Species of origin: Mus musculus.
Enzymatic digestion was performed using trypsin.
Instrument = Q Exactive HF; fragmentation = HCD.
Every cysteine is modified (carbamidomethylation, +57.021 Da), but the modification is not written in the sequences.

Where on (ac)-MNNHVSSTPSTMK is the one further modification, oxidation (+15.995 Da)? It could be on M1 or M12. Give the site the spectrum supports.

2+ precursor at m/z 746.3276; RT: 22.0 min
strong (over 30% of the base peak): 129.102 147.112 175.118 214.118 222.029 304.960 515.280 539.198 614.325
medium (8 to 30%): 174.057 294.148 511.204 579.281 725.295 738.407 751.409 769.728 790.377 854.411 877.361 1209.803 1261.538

Looking at b4 at 539.198, y5 at 579.281 and b6 at 725.295, the match is with M12, not with M1. The modification is on M12: (ac)-MNNHVSSTPSTM(ox)K.

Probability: 99%
Explained peaks: y1-H2O (129.102); b4 (539.198); y5-CH4SO (515.280); y1 (147.112); b6 (725.295); y5 (579.281); y2 (294.148); a4 (511.204); b1 (174.057)